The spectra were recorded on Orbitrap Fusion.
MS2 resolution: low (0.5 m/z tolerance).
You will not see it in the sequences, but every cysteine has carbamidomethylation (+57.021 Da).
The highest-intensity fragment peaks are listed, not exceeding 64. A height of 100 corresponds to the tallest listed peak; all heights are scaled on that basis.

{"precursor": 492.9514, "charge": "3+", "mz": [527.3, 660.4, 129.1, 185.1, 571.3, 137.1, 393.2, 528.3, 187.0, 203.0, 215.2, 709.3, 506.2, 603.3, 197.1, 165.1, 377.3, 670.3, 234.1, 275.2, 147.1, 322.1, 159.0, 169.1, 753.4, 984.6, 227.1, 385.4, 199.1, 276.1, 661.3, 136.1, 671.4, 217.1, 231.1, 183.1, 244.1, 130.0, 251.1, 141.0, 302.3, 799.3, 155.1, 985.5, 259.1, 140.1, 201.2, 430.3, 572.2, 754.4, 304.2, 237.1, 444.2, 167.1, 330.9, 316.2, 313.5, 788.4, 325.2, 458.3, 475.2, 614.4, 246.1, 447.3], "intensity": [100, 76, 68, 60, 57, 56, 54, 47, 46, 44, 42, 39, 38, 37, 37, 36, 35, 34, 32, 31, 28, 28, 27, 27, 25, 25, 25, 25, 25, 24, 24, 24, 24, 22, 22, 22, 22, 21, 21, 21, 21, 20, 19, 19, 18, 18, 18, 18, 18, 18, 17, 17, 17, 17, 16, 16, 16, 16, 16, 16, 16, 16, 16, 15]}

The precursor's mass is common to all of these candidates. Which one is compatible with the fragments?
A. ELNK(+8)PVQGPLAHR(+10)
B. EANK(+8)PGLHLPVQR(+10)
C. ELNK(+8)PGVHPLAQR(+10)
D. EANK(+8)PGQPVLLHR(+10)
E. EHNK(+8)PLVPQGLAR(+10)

Option A: ELNK(+8)PVQGPLAHR(+10). Matched b and y fragment ions: 12 for A, 3 for B, 4 for C, 4 for D and 3 for E.

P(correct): 99%
Peak annotations: y1 at 185.1 | y2 at 322.1 | y3 at 393.2 | y3^2 at 197.1 | y4 at 506.2 | y5 at 603.3 | y5^2 at 302.3 | y6 at 660.4 | y6^2 at 330.9 | y7 at 788.4 | y8^2 at 444.2 | y9 at 984.6 | y1-H2O at 167.1 | b4-H2O at 475.2 | a2 at 215.2 | y6 isotope at 661.3 | y9 isotope at 985.5